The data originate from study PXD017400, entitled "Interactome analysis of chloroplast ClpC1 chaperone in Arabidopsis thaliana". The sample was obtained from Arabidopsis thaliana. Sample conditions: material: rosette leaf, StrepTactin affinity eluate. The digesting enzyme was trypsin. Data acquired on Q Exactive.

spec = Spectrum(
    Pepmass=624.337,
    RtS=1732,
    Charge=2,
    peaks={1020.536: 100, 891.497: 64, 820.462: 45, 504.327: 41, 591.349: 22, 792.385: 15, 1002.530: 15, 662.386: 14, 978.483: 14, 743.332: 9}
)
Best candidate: NIEASAASPFLK
ID confidence: 0.99
Runners-up: nothing close
Formula: C56H90N14O18
Calculated monoisotopic mass: 1246.6558 Da
Matched intensity: 89%
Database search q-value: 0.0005
Order not fixed by the main ion series: N1-I2, S5-A6, P9-K12
Marked peaks: 504.327: y4+ | 591.349: y5+ | 662.386: y6+ | 820.462: y8+ | 891.497: y9+ | 1002.530: y10-H2O+ | 1020.536: y10+